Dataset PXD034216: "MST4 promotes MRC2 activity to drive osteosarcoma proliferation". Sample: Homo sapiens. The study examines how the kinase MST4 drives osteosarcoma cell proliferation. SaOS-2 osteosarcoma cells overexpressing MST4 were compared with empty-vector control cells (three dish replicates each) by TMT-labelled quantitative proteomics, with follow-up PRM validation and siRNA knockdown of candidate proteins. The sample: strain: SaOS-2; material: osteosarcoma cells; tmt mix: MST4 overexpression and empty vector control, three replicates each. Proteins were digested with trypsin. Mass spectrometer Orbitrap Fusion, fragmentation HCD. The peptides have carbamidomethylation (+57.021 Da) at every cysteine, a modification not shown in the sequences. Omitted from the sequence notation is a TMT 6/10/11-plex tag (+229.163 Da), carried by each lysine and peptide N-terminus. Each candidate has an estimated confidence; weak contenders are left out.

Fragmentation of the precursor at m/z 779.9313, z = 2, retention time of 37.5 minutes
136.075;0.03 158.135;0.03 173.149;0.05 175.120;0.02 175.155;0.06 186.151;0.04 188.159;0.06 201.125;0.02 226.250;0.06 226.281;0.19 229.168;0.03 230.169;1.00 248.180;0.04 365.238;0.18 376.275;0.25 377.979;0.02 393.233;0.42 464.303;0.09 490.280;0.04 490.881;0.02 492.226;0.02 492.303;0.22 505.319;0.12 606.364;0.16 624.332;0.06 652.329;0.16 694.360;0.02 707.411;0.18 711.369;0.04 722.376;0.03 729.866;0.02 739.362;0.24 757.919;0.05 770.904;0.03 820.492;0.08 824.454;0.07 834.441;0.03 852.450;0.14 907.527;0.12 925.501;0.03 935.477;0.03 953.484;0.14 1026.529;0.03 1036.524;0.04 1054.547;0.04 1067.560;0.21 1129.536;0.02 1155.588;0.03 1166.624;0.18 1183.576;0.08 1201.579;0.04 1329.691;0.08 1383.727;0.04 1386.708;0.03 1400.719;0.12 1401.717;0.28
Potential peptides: {"YVCSLTTEK": "99%"}
Explained intensity: 75%
Protein: Schlafen family member 11 (SLFN11, Q7Z7L1)
Protein's organism: Homo sapiens
Observed mass: 1557.848 Da
Ions assigned: [(136.075, "imm(Y)"), (201.125, "int(SL)"), (230.169, "cleaved tag"), (365.238, "a1"), (376.275, "y1"), (393.233, "b1"), (464.303, "a2"), (492.303, "b2"), (505.319, "y2"), (606.364, "y3"), (624.332, "a3"), (652.329, "b3"), (707.411, "y4"), (711.369, "a4"), (739.362, "b4"), (820.492, "y5"), (824.454, "a5"), (834.441, "b5-H2O"), (852.450, "b5"), (907.527, "y6"), (925.501, "a6"), (935.477, "b6-H2O"), (953.484, "b6"), (1036.524, "b7-H2O"), (1054.547, "b7"), (1067.560, "y7"), (1155.588, "a8"), (1166.624, "y8"), (1183.576, "b8")]